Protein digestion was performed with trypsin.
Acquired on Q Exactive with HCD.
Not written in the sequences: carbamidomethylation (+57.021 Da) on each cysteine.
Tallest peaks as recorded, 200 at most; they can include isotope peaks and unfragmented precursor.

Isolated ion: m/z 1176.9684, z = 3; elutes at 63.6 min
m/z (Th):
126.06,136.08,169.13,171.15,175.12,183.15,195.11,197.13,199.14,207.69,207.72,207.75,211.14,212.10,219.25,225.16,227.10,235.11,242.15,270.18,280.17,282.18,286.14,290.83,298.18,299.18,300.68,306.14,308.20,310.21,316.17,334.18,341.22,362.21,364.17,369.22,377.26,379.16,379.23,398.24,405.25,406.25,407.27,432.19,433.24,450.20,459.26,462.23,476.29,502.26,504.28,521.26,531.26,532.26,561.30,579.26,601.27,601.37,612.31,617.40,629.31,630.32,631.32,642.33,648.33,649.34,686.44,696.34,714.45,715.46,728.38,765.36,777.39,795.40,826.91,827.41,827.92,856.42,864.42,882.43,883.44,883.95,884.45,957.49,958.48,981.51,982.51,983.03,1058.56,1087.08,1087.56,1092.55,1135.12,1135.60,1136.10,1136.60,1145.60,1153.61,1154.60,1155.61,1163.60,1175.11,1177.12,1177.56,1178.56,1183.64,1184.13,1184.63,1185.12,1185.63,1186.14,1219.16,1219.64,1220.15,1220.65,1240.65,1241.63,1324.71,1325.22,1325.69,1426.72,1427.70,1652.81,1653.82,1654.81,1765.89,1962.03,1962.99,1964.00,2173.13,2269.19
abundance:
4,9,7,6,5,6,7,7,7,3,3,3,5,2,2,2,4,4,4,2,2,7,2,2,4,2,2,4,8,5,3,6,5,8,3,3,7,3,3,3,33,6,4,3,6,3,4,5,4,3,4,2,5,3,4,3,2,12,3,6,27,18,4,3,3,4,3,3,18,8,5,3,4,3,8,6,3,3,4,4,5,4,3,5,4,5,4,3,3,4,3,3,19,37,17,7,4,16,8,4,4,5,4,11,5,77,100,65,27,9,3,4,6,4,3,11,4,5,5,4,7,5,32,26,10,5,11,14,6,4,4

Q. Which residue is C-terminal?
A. R, that is, arginine.

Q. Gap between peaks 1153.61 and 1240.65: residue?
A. The observed gap, 87.04, agrees with the residue mass of serine (S), 87.03.

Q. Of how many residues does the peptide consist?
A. 33 residues.

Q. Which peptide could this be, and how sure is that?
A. VVYAAGSFSPLAPPPLPVLPEWSPVTQVPGHYR (99%)

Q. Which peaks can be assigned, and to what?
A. [(1184.13, "y21++ 13C"), (1183.64, "y21++"), (1184.63, "y21++ 13C2"), (1135.60, "y10-H2O"), (1652.81, "y14"), (629.31, "y5"), (1653.82, "y14 13C"), (1135.12, "y20++"), (630.32, "y5 13C"), (1153.61, "y10"), (601.37, "int. PPPLPV"), (1240.65, "y11"), (1962.03, "y17"), (1654.81, "y14 13C2"), (136.08, "Imm-Y"), (826.91, "y14++"), (308.20, "int. PPL"), (362.21, "b3"), (1426.72, "y12"), (169.13, "int. PV-CO"), (199.14, "b2"), (1136.60, "y10-H2O 13C"), (197.13, "int. PV"), (282.18, "int. PLA"), (195.11, "int. PP"), (433.24, "b4"), (334.18, "int. VYA"), (827.41, "y14++ 13C"), (171.15, "a2"), (183.15, "int. PL-CO"), (617.40, "int. PPLPVL"), (883.44, "y15++"), (728.38, "y6"), (957.49, "y8"), (310.21, "int. LPV"), (1765.89, "y15"), (175.12, "y1"), (211.14, "int. PL"), (981.51, "y17++"), (1175.11, "y21-NH3++"), (476.29, "a5"), (777.39, "b8-H2O"), (1219.16, "y22++"), (2269.19, "y20"), (306.14, "int. YAA"), (561.30, "b6"), (1145.60, "b12-H2O"), (235.11, "int. YA"), (1163.60, "b12"), (864.42, "b9-H2O"), (298.18, "int. SPL"), (882.43, "b9"), (504.28, "b5"), (407.27, "int. PLPV"), (227.10, "int. PE"), (631.32, "y5 13C2"), (369.22, "int. SPLA"), (379.16, "int. GSFS"), (827.92, "y14++ 13C2"), (696.34, "int. PEWSPV"), (795.40, "b8"), (648.33, "b7"), (612.31, "y11-NH3++"), (1092.55, "b11"), (280.17, "int. SPL-H2O")]

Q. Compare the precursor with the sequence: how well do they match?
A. The calculated m/z comes out at 1176.9608, for an error of +6.5 ppm.